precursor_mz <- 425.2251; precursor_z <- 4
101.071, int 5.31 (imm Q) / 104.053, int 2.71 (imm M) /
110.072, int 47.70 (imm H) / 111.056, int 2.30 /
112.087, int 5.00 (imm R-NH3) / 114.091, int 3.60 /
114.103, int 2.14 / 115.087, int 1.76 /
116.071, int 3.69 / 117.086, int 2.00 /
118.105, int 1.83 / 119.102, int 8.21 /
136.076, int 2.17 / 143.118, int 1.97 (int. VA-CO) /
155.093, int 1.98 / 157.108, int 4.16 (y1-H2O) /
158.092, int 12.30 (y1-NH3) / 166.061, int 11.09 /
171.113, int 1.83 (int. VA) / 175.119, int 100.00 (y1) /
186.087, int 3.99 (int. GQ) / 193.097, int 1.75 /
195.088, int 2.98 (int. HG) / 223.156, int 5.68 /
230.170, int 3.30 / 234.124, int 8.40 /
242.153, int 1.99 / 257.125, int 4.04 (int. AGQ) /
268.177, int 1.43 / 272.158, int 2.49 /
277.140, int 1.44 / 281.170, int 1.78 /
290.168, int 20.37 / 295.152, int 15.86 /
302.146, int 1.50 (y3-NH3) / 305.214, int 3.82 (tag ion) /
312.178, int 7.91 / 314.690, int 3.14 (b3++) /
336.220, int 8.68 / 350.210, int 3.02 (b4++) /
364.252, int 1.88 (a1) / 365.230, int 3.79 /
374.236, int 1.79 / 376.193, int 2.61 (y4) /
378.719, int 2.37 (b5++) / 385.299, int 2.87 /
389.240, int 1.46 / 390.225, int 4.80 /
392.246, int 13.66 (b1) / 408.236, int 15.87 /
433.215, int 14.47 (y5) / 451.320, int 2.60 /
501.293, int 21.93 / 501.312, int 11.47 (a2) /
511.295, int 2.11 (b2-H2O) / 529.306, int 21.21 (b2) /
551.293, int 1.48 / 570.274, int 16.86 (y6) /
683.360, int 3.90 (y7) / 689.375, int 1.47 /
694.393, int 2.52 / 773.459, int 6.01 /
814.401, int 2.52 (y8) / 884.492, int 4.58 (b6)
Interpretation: (tmtpro)-SHVAGQMLHGGGSR
Probability correct: 99%
Formula: C64[13C]7H117N23[15N]2O21S
Theoretical neutral mass: 1696.8752 Da
Matched intensity: 62%
Source protein: Carnitine O-acetyltransferase (CRAT, P43155)
Location: 302-315
Protein's organism: Homo sapiens
Observed mass: 1696.871 Da
Residues whose order the peaks leave open: G11-S13

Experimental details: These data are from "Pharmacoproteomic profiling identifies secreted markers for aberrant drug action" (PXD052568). Sample species: Homo sapiens. Proteins were proteolysed with trypsin.